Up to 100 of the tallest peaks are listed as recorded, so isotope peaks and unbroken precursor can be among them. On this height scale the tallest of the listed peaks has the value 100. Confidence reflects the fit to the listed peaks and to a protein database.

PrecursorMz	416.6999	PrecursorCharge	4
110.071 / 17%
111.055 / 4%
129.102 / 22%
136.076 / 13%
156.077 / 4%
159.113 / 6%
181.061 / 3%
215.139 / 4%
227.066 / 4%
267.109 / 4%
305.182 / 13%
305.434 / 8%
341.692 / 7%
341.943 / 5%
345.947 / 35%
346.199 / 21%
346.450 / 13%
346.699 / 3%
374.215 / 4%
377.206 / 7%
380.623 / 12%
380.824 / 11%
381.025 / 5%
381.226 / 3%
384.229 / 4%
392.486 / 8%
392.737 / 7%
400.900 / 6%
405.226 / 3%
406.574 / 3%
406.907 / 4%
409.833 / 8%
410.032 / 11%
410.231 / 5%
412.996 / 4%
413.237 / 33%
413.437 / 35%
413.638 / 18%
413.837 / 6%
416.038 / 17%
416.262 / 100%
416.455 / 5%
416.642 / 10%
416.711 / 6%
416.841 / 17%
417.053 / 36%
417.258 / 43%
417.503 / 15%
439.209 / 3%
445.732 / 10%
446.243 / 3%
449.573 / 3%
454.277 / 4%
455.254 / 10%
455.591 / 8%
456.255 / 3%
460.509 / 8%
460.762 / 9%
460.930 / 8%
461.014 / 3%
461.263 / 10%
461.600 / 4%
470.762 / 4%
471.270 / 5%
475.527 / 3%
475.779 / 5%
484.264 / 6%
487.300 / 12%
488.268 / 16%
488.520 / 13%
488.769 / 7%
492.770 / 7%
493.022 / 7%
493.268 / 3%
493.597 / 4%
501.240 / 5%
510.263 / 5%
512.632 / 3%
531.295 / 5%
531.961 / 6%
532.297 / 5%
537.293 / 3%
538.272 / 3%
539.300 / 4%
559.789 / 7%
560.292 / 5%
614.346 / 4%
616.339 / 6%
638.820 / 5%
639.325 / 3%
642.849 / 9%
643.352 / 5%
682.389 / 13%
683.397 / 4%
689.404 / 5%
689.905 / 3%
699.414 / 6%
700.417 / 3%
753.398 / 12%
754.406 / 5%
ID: QDGSGTVEHHELRQA
ID confidence: 90%
Modifications: none
Theoretical neutral mass: 1662.7710 Da
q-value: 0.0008
Neutral mass: 1662.770 Da
Residues whose order the peaks leave open: Q1-S4, G5-T6, R13-A15
Peaks accounted for: 110.071 -> imm H; 227.066 -> b2-NH3+; 374.215 -> y3+; 377.206 -> y6++; 445.732 -> y7++; 487.300 -> y4+; 501.240 -> y8-H2O++; 510.263 -> y8++; 559.789 -> y9++; 560.292 -> y9++ M+1; 616.339 -> y5+; 638.820 -> y11++; 639.325 -> y11++ M+1; 753.398 -> y6+; 754.406 -> y6+ M+1

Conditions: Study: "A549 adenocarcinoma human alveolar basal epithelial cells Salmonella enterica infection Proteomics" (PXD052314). Species in the dataset: Escherichia coli and Homo sapiens. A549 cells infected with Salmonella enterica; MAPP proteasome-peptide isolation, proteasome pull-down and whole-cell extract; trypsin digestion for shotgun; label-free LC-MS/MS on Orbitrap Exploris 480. No protease digestion was performed before the peptides were measured. Acquisition: HCD on Orbitrap Exploris 480.